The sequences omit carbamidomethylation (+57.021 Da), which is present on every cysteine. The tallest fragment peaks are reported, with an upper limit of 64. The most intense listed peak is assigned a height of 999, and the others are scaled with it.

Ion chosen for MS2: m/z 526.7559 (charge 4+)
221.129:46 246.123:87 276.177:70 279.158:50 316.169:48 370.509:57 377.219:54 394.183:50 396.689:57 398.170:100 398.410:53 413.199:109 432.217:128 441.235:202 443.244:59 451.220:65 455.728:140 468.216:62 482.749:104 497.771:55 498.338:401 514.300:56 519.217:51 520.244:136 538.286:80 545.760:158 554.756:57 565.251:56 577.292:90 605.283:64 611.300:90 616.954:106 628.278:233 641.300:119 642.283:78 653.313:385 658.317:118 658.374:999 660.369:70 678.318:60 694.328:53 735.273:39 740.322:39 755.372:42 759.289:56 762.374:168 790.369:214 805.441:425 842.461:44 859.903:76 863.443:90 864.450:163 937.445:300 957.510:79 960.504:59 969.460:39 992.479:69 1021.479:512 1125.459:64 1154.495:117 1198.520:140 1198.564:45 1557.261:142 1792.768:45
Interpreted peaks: 276.177 [a2] | 441.235 [b3] | 498.338 [y4] | 538.286 [b4] | 577.292 [int FCLR] | 653.313 [b5] | 658.317 [b15+++] | 658.374 [y5] | 762.374 [a6] | 790.369 [b6] | 805.441 [y6] | 937.445 [b7] | 1021.479 [b8-NH3] | 1198.520 [b9]
Top candidate: RFHPDHFTCTFCLRPL
Confidence: confident, 99%
Also possible: none
Mods: only the fixed ones | Chemical formula: C95H138N28O23S2 | Mass error: +0.7 ppm | Explained intensity: 51% | Bond coverage: 10 of 15 | Protein's organism: Homo sapiens | Peptide ends: one end was not made by the enzyme | Residues whose order the peaks leave open: R1-H3, T8-C9, L13-P15

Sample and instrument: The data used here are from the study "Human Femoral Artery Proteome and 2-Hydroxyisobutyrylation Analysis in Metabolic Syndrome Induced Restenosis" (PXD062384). The biological material was derived from Homo sapiens. The digesting enzyme was trypsin. Run on timsTOF Pro. Multiply charged fragments may be listed at their singly charged m/z, since the data were charge-deconvoluted.